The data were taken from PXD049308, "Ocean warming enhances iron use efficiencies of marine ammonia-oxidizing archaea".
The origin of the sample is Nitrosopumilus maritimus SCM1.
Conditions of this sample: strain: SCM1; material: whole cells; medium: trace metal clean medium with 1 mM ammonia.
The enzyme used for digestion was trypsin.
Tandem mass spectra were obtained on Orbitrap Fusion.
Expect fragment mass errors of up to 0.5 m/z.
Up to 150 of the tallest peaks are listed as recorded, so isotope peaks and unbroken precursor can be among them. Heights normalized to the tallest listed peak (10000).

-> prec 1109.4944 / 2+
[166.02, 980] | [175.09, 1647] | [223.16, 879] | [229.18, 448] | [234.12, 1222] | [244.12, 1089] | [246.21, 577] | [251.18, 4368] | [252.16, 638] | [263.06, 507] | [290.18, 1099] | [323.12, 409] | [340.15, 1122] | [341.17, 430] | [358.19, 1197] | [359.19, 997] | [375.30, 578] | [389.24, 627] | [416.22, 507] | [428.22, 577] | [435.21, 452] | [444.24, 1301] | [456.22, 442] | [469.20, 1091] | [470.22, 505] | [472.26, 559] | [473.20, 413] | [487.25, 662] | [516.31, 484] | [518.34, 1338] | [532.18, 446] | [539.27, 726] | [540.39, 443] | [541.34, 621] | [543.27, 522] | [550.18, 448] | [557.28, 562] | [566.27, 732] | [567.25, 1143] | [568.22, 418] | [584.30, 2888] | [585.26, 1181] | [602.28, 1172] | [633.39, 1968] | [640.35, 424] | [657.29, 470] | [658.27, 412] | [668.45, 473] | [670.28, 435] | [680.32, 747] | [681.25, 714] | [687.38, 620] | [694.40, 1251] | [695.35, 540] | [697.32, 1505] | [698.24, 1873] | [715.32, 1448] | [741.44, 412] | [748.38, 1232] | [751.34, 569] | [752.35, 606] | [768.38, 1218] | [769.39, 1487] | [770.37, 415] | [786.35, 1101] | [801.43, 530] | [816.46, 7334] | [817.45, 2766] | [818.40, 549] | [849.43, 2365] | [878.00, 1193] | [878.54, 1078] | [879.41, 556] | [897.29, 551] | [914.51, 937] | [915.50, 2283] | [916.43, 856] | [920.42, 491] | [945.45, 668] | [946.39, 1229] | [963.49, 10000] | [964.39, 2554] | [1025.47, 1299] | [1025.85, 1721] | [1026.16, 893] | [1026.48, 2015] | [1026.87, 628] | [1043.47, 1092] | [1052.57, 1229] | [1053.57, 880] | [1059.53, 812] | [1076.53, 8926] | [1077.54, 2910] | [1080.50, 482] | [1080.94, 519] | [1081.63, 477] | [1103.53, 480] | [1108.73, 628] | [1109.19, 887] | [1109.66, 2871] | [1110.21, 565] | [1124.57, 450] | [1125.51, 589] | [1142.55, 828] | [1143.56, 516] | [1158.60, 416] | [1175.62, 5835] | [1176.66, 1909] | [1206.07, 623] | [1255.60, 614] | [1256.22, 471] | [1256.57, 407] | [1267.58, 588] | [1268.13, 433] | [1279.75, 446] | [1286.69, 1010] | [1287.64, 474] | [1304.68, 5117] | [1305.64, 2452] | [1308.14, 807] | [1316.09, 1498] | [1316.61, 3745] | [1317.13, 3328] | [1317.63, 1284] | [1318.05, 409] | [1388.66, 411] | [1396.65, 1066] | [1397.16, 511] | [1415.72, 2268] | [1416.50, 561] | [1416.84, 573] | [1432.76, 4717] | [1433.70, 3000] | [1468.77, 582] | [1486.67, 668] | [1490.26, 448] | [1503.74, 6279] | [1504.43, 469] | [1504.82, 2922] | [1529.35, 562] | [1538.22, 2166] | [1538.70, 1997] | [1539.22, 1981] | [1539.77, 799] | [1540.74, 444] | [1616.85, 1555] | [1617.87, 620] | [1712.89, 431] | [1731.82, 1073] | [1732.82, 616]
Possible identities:
- ENNEDLAQEVINTDDEVDR (0.99)
Molecular formula: C88H140N26O41
Calculated monoisotopic mass: 2216.9669 Da
Precursor error: +3.3 ppm
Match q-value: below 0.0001
Protein: Phosphate uptake regulator, PhoU (Nmar_1604, A9A622)
Location: 168-186
Taxon: Nitrosopumilus maritimus
Peak annotations:
- 175.09: y1+
- 290.18: y2+
- 389.24: y3+
- 518.34: y4+
- 633.39: y5+
- 748.38: y6+
- 849.43: y7+
- 963.49: y8+
- 1076.53: y9+
- 1175.62: y10+
- 1304.68: y11+
- 1432.76: y12+
- 1503.74: y13+
- 1616.85: y14+
- 1731.82: y15+
- 244.12: b2+
- 358.19: b3+
- 487.25: b4+
- 602.28: b5+
- 715.32: b6+
- 786.35: b7+
- 914.51: b8+
- 1043.47: b9+
- 1142.55: b10+
- 1255.60: b11+
- 945.45: y8-H2O+
- 946.39: y8-NH3+
- 1059.53: y9-NH3+
- 1158.60: y10-NH3+
- 1286.69: y11-H2O+
- 1415.72: y12-NH3+
- 1486.67: y13-NH3+
- 340.15: b3-H2O+
- 469.20: b4-H2O+
- 584.30: b5-H2O+
- 697.32: b6-H2O+
- 698.24: b6-NH3+
- 768.38: b7-H2O+
- 769.39: b7-NH3+
- 1025.47: b9-H2O+
- 1026.48: b9-NH3+
- 1124.57: b10-H2O+
- 1125.51: b10-NH3+
- 687.38: a6+
- 770.37: b7-NH3+ isotope
- 964.39: y8+ isotope
- 1077.54: y9+ isotope
- 1143.56: b10+ isotope
- 1176.66: y10+ isotope
- 1305.64: y11+ isotope
- 1433.70: y12+ isotope
- 1617.87: y14+ isotope
- 1732.82: y15+ isotope